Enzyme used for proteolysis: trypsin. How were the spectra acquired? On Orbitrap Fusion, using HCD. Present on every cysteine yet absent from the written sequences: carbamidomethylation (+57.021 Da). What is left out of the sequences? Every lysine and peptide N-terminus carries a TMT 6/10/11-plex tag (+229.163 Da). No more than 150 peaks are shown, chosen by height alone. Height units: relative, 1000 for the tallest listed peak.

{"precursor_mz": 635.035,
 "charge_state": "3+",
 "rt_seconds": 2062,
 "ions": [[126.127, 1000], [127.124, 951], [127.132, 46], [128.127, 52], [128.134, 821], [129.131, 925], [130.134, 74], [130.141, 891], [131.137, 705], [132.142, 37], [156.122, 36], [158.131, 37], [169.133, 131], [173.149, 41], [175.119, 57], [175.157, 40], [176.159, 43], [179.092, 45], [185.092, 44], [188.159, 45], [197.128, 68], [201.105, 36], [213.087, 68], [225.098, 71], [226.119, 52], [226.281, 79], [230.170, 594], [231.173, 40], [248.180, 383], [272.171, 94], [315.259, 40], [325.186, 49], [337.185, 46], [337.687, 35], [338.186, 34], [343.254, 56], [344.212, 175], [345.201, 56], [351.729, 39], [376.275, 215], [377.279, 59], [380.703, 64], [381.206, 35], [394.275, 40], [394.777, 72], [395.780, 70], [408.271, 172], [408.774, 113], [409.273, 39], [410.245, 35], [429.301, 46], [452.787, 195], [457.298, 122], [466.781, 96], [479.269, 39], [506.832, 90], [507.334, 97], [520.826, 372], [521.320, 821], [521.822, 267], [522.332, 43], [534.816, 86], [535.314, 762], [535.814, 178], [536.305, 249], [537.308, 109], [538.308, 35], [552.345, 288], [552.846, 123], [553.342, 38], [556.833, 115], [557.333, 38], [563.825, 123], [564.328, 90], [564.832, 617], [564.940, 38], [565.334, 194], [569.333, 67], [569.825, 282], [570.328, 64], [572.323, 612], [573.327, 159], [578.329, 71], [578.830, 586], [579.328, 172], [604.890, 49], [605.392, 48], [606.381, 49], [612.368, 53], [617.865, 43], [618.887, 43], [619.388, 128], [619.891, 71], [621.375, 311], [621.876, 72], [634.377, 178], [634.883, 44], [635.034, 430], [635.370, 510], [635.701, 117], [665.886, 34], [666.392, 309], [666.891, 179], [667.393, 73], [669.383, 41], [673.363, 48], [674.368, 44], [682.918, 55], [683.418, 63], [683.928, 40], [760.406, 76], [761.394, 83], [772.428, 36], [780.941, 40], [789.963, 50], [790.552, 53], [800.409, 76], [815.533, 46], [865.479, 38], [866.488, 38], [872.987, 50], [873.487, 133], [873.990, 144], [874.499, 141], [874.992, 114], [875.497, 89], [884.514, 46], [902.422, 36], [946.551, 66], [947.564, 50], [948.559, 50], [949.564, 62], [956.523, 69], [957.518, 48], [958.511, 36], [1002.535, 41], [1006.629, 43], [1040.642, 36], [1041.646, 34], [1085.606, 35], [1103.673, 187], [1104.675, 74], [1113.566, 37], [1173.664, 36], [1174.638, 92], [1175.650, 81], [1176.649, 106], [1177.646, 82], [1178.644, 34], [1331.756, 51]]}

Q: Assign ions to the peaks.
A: 126.127 (reporter), 127.124 (reporter), 127.132 (reporter), 128.127 (reporter), 128.134 (reporter), 129.131 (reporter), 130.134 (reporter), 130.141 (reporter), 131.137 (reporter), 132.142 (reporter isotope), 230.170 (cleaved tag), 231.173 (cleaved tag isotope), 344.212 (b1), 376.275 (y1), 377.279 (y1 isotope), 429.301 (a2), 457.298 (b2), 552.345 (y6^2), 552.846 (y6^2 isotope), 572.323 (b3), 573.327 (b3 isotope), 617.865 (y7^2), 635.034 (p^3), 635.370 (p^3 isotope), 635.701 (p^3 2nd isotope), 666.392 (y8^2), 666.891 (y8^2 isotope), 667.393 (y8^2 2nd isotope), 669.383 (b4), 790.552 (y3), 800.409 (b5), 1006.629 (y5), 1103.673 (y6), 1104.675 (y6 isotope), 1331.756 (y8)

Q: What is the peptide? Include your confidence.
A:
#1 NLDPMPSEGKK [0.99]

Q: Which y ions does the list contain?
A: y1, y3, y5, y6, y7 and y8.

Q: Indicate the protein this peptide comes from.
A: Glucose-6-phosphate exchanger SLC37A4 (SLC37A4, O43826), residues 198 to 208.